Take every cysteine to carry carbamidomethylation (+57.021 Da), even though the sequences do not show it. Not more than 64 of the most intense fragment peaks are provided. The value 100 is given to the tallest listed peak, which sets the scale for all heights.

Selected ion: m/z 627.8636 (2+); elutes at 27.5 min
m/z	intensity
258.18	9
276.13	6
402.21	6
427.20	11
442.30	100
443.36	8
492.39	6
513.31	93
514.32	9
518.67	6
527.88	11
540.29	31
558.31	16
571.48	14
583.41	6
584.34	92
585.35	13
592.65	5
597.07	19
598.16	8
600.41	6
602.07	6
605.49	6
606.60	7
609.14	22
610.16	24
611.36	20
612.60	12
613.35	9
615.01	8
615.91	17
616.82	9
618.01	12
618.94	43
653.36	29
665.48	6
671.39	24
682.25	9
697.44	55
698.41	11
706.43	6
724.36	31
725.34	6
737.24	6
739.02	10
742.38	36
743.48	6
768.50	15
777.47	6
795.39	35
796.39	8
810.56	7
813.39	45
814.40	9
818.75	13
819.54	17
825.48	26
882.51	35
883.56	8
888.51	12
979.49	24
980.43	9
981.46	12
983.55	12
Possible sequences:
* LSATGGALAAPIGR (0.99)
Precursor mass error: +2.8 ppm; Explained intensity: 70%; Bonds covered: 10 of 13; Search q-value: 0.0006; Protein: Peptidoglycan D,D-transpeptidase PbpA (pbpA, P9WKD1); Protein positions: 467-480; Species: Mycobacterium tuberculosis
Assignments: y4 (442.30) | y5 (513.31) | y6 (584.34) | y7 (697.44) | b10 (813.39) | p-H2O^2 (618.94) | b9 (742.38) | b10-H2O (795.39) | y10 (882.51) | b9-H2O (724.36) | b7-H2O (540.29) | b8-H2O (653.36) | y9 (825.48) | b8 (671.39) | b7 (558.31) | y8 (768.50) | y13^2 (571.48) | y6 isotope (585.35) | y11 (983.55) | y12^2 (527.88) | y7 isotope (698.41) | y5 isotope (514.32) | b10 isotope (814.40) | y10 isotope (883.56) | b10-H2O isotope (796.39) | y4 isotope (443.36) | a5 (402.21) | b9 isotope (743.48) | b9-H2O isotope (725.34) | y11^2 (492.39)

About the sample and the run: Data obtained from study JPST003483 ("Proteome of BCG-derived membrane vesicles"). This sample is of Mycobacterium tuberculosis variant bovis BCG origin. Cleaved with trypsin. These spectra were measured on LTQ Orbitrap Velos Pro. Expect fragment mass errors of up to 0.5 m/z.